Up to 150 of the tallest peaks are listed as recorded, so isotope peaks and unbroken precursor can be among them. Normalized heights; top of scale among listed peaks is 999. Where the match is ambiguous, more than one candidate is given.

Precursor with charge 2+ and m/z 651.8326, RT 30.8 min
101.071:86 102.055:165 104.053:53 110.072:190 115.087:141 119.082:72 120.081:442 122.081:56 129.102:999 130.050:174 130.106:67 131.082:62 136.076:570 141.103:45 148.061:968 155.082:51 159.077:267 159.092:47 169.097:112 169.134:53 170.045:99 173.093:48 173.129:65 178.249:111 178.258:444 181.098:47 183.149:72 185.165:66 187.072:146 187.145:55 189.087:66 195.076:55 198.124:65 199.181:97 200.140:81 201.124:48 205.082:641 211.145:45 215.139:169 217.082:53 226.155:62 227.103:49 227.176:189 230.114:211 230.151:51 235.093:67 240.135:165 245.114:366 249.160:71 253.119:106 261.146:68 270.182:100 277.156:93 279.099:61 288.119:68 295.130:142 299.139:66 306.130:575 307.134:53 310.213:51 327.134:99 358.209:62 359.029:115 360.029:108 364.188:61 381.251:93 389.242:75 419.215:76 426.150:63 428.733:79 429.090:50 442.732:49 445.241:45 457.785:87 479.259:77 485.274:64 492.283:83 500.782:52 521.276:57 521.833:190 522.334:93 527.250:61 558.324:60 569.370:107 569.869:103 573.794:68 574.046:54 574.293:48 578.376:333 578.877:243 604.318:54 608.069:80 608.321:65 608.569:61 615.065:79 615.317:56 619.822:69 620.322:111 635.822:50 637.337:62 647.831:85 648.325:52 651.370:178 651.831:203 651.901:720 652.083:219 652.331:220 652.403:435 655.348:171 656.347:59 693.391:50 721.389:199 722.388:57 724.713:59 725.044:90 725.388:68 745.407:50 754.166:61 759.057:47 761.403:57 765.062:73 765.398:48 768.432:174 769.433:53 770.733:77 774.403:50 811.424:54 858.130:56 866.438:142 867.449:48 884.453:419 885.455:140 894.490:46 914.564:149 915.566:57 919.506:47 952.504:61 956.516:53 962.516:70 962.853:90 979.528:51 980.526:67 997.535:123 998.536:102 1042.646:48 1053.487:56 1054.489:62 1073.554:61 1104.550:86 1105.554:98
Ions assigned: 148.061 [y1], 205.082 [y2], 306.130 [y3], 136.076 [immonium Y], 884.453 [b7], 652.331 [precursor++ iso1], 230.114 [b2], 651.831 [precursor++], 721.389 [b6], 130.050 [y1-H2O], 102.055 [immonium E], 187.072 [y2-H2O], 866.438 [b7-H2O], 885.455 [b7 iso1], 997.535 [b8], 998.536 [b8 iso1], 101.071 [immonium Q], 492.283 [internal KSIY], 419.215 [y4], 288.119 [y3-H2O], 358.209 [b3], 1073.554 [y9], 527.250 [internal SIYY], 364.188 [internal SIY], 558.324 [b5], 722.388 [b6 iso1], 307.134 [y3 iso1], 979.528 [b8-H2O], 693.391 [a6], 442.732 [b7++], 867.449 [b7-H2O iso1], 445.241 [b4]
Best hit: TQKSIYYITGE (99%)
PTMs: none
Chemical formula: C59H91N13O20
Calculated monoisotopic mass: 1301.6503 Da
Backbone bonds with an ion: 9 of 10
Protein match: Heat shock protein HSP 90-beta (HSP90AB1, P08238)
Location: 479-489
Species: Homo sapiens
Order not shown by the fragments: T1-Q2

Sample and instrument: The sample was obtained from Homo sapiens. Recorded for this sample: material: cell lysate affinity pull-down; extract: anti-HA pull-down. The peptides result from digestion with Glu-C. Setup: Orbitrap Fusion Lumos, HCD.